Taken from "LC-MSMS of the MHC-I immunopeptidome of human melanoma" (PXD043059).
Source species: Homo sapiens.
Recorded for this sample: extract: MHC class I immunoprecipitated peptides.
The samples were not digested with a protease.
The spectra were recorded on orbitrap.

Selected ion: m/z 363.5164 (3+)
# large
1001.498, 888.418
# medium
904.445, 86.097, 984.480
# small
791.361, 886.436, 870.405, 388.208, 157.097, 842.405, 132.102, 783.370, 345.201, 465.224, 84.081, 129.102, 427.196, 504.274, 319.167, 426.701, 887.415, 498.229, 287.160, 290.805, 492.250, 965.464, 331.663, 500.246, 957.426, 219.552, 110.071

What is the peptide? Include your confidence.
SPERDRESL, 0.99

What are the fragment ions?
86.10 = Imm-L/I, 132.10 = y1, 157.10 = a2, 388.21 = y6^2, 426.70 = b7-H2O^2, 427.20 = b7-NH3^2, 492.25 = y8-H2O^2, 498.23 = int PERD, 504.27 = y4, 783.37 = int PERDRE, 842.41 = a7, 870.41 = b7, 886.44 = y7-H2O, 887.42 = y7-NH3, 904.45 = y7, 957.43 = b8, 984.48 = y8-NH3, 1001.50 = y8

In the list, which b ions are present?
b7 and b8.

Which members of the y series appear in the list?
y1, y4, y6, y7 and y8.